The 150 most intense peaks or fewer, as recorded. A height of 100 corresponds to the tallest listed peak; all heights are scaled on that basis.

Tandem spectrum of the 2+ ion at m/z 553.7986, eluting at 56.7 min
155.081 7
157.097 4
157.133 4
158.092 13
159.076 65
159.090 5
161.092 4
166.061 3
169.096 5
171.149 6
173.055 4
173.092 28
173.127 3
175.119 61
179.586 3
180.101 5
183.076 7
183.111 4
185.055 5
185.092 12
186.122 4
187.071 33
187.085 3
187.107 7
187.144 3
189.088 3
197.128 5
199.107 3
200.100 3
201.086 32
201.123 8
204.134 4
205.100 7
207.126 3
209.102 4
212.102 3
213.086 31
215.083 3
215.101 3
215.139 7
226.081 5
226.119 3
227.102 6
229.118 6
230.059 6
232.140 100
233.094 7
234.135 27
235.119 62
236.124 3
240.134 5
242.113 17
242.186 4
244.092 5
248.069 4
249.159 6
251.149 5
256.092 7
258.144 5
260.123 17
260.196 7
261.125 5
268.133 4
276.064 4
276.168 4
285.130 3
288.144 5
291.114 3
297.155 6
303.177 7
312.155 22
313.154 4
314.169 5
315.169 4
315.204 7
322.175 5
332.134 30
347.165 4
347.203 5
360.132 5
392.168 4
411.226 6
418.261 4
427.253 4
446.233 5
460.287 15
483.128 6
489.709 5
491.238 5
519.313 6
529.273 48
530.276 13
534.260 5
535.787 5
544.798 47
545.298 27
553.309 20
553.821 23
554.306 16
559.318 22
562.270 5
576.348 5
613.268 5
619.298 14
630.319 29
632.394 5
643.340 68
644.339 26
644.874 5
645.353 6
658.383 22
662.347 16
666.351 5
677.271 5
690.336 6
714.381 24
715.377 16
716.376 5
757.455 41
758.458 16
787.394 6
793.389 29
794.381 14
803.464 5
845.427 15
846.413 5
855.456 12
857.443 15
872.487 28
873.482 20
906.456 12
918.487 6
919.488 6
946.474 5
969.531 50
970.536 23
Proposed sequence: HPDVVLVDGR (0.99)
Mods: none
Chemical formula: C48H79N15O15
Theoretical neutral mass: 1105.5880 Da
Backbone bonds with an ion: 9 of 9
Protein's organism: Ruegeria pomeroyi
Residues whose order the peaks leave open: none
Peak identities: 175.12 y1, 232.14 y2, 347.17 y3, 446.23 y4, 559.32 y5, 658.38 y6, 757.46 y7, 872.49 y8, 969.53 y9, 235.12 b2, 158.09 y1-NH3, 855.46 y8-NH3, 332.13 b3-H2O, 857.44 b8-H2O, 207.13 a2, 544.80 prec-H2O^2, 312.16 PDV internal, 314.17 DVV internal, 411.23 PDVV internal, 427.25 DVVL internal, 236.12 b2+i, 545.30 prec-H2O^2+i, 758.46 y7+i, 970.54 y9+i
Probable second peptide in the scan: DADGNLTGTIK, charge 2, m/z 552.78; its peaks: 187.07 b2, 260.20 y2, 519.31 y5, 632.39 y6, 803.46 y8, 918.49 y9

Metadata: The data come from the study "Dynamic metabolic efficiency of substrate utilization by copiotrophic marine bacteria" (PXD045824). Organisms in this study: Alteromonas macleodii and Ruegeria pomeroyi DSS-3. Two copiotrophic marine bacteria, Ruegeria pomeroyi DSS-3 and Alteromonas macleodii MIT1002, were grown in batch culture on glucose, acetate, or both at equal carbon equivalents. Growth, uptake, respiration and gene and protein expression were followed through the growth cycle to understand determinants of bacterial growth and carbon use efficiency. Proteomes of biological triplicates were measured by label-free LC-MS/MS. Conditions of this sample: strain: DSS-3; material: cells; medium: acetate. Digestion of the proteins employed trypsin. Measured on Orbitrap Fusion.